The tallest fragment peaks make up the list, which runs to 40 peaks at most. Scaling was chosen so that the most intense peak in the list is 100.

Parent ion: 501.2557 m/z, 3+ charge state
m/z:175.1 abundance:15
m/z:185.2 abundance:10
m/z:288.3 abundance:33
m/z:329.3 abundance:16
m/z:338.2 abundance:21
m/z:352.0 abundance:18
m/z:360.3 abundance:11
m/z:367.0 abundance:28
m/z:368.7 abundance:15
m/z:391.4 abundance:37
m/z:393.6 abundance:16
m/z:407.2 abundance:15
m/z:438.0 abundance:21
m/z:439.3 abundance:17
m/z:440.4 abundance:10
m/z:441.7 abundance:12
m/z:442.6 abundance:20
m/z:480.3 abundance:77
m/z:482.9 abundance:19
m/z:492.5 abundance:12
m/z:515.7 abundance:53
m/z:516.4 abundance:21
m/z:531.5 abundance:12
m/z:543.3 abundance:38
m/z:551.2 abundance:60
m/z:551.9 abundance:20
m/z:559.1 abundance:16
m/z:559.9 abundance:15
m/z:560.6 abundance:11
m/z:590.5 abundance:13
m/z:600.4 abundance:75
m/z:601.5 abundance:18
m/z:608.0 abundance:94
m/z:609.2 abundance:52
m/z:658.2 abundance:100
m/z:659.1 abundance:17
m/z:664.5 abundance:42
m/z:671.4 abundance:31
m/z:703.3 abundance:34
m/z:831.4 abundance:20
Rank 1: HS(ph)LDGIQAGAALLR (prob. 99%)
PTMs: phosphorylation on S2
Molecular formula: C61H105N20O22P
Calculated monoisotopic mass: 1500.7450 Da
Bond coverage: 8 of 13
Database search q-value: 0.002
Neutral mass: 1500.745 Da
Fragment assignments: 608.0: b12++ | 480.3: b9++ | 600.4: y6+ | 551.2: b11++ | 515.7: b10++ | 664.5: b13++ | 543.3: y5+ | 703.3: b6+ | 288.3: y2+ | 671.4: y7+ | 831.4: b7+ | 601.5: y6+ M+1 | 407.2: b7-H2O++ | 175.1: y1+ | 590.5: y12-H2O++

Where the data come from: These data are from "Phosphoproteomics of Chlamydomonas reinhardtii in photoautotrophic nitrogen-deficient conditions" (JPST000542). Sample details: organism: Chlamydomonas reinhardtii; material: cells; genotype: tar1-1 mutant; medium: photoautotrophic, nitrogen-deficient, air with 5% CO2. The protein sample was treated with trypsin for digestion. Data were collected on LTQ Orbitrap. Fragments were measured at unit resolution, so match them within 0.5 m/z.